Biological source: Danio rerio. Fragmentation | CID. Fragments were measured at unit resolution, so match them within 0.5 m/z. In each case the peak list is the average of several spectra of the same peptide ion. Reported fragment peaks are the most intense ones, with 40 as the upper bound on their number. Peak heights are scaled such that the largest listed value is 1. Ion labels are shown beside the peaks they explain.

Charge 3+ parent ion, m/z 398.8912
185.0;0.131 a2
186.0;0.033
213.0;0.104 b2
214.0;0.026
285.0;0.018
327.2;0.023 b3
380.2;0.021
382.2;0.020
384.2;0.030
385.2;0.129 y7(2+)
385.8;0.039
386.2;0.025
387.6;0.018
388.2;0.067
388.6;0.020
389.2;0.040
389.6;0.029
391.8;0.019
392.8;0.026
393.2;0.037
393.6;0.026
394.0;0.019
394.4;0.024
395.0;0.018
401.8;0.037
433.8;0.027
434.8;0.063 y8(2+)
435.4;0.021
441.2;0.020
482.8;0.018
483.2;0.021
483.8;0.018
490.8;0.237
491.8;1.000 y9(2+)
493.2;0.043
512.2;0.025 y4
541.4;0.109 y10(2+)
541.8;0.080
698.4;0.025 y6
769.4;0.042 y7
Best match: IVNVASVAHER
Assignment confidence: high
Could also be: none
Calculated mass: 1193.6517 Da; Explained intensity: 61%; Cleavages seen: 6 of 10; Stretches of unproven order: S6-V7, A8-R11